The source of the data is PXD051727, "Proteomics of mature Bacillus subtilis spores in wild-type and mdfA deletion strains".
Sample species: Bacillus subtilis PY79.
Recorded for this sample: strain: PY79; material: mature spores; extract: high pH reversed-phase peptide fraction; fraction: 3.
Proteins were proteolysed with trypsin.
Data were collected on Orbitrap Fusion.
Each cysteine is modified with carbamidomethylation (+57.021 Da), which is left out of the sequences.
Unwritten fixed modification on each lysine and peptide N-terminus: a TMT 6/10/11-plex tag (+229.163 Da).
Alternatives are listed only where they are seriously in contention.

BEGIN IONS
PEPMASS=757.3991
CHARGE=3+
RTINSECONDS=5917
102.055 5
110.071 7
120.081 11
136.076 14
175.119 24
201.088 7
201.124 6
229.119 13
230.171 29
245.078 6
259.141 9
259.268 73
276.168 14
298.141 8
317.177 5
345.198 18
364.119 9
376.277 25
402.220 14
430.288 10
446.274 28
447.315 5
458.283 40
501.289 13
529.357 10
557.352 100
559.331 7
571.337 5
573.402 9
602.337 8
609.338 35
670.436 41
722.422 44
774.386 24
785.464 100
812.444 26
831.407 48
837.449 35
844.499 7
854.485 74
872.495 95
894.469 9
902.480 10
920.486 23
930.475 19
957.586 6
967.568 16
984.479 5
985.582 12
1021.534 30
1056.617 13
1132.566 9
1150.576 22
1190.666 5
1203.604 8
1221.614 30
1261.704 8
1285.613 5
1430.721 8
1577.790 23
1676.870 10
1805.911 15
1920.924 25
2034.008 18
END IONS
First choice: DLVIDSIAETM(ox)DLYGITR, probability 99%
Modified residues: oxidation on M11
Molecular formula: C96[13C]4H165N22[15N]O34S
Calculated mass: 2269.1715 Da
Bond coverage: 15 of 17
Protein's organism: Bacillus subtilis
Interpreted peaks:
y1	175.119
y2	276.168
y4	446.274
y5	609.338
y6	722.422
y7	837.449
y8	984.479
y11	1285.613
b1	345.198
b2	458.283
b3	557.352
b4	670.436
b5	785.464
b6	872.495
b7	985.582
b8	1056.617
y2-17	259.141
y8-64	920.486
y9-64	1021.534
y10-64	1150.576
y11-64	1221.614
b6-18	854.485
b7-18	967.568
a2	430.288
a3	529.357
a6	844.499
a7	957.586
internal AE	201.088
internal SI	201.124
internal ID	229.119
internal TM(ox)D	364.119
imm(E)	102.055
imm(Y)	136.076
cleaved tag	230.171